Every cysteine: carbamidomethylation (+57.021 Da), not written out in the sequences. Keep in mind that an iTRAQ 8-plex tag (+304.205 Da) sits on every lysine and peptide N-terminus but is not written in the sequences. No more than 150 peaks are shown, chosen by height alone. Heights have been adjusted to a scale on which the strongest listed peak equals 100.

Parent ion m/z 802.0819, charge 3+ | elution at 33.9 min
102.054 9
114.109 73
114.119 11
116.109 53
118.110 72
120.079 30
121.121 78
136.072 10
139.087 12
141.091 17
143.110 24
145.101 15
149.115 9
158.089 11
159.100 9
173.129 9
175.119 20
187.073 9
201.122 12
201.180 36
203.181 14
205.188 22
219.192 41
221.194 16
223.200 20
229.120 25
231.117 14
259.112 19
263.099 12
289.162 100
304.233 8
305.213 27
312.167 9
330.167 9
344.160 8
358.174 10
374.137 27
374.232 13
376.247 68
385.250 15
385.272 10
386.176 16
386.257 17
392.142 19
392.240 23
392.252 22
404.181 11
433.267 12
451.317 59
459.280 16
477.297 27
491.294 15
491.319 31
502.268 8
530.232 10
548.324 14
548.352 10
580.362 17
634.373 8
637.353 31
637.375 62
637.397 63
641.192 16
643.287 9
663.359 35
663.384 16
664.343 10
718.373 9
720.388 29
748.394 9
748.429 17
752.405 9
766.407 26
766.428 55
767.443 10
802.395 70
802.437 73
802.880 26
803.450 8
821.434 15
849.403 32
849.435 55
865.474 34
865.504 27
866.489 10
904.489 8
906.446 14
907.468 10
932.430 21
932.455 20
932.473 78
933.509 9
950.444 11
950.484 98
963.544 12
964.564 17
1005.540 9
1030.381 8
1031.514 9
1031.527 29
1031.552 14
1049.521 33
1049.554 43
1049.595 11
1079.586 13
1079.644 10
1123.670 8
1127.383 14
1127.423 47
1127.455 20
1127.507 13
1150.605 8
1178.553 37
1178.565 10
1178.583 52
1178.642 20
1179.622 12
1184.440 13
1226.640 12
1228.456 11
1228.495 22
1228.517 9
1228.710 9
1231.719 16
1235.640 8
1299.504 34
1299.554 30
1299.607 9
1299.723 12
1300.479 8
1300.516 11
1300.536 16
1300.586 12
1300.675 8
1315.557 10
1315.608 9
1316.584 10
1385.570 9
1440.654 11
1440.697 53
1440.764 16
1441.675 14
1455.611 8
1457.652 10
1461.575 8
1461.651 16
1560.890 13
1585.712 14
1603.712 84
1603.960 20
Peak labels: [(102.05, "Imm-E"), (114.11, "tag reporter"), (114.12, "tag reporter"), (116.11, "tag reporter"), (118.11, "tag reporter"), (121.12, "tag reporter"), (305.21, "cleaved tag"), (330.17, "ETV internal"), (392.24, "b1"), (451.32, "y1"), (491.32, "b2"), (548.32, "b3"), (580.36, "y2"), (637.38, "y3"), (663.36, "b4"), (720.39, "b5"), (748.43, "y4-H2O"), (766.43, "y4"), (821.43, "a6"), (849.44, "b6"), (865.50, "y5"), (932.46, "b7-H2O"), (950.48, "b7"), (964.56, "y6"), (1031.53, "b8-H2O"), (1049.55, "b8"), (1079.59, "y7"), (1178.58, "b9"), (1226.64, "y8"), (1440.70, "b11")]
Rank 1: SVGDGETVEFDVVEGEK
Reliability: high
Close rivals: none in contention
Mods: only the fixed ones
Precursor mass error: -1.2 ppm
Intensity explained: 33%
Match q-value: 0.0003
Precursor neutral mass: 2403.224 Da
Order not shown by the fragments: none

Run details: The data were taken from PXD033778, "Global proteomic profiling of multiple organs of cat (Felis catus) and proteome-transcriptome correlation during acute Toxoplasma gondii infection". Sample origin: Felis catus. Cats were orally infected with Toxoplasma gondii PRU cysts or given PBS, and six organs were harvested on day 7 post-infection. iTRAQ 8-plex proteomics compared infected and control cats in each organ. The proteins had been digested by trypsin. Recorded on TripleTOF 5600.